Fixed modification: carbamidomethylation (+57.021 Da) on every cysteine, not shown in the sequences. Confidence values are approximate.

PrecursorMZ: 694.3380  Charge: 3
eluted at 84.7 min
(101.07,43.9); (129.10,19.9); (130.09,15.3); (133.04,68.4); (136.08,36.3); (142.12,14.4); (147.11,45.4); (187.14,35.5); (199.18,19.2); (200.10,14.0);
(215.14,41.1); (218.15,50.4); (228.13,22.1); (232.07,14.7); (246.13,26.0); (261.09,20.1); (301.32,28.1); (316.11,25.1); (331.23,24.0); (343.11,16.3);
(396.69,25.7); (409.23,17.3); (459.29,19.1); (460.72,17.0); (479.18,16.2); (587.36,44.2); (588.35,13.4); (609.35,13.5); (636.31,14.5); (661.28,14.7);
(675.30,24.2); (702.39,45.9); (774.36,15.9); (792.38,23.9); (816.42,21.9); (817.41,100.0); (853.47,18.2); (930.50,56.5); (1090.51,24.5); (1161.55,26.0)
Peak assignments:
* 101.07 = imm Q
* 129.10 = y1-H2O
* 130.09 = y1-NH3
* 133.04 = imm C(cam)
* 136.08 = imm Y
* 147.11 = y1
* 187.14 = a2
* 200.10 = int. QA
* 215.14 = b2
* 218.15 = y2
* 228.13 = int. VQ
* 232.07 = int. AC
* 316.11 = int. DEA
* 331.23 = y3
* 459.29 = y4
* 479.18 = int. YDEA
* 587.36 = y6
* 636.31 = y12-H2O++
* 675.30 = b6-H2O
* 702.39 = y7
* 774.36 = b7-H2O
* 792.38 = b7
* 817.41 = y8
* 930.50 = y9
* 1090.51 = y10
* 1161.55 = y11
Match: LTYDEAVQACLN(+0.98)DGAQIAK (99%)
Calculated mass: 2079.9783 Da; Precursor mass error: +6.7 ppm; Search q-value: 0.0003; Neutral mass: 2079.992 Da

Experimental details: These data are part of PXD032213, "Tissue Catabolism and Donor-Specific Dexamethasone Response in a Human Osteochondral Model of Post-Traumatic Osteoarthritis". The sample was taken from Homo sapiens. Sample conditions: material: articular cartilage; clinical group: normal (Collins grade 0-1); treatment: no treatment; time: 21 days culture; medium: low-glucose phenol red-free DMEM. The protease used was trypsin. Which instrument and fragmentation? Q Exactive HF-X and HCD.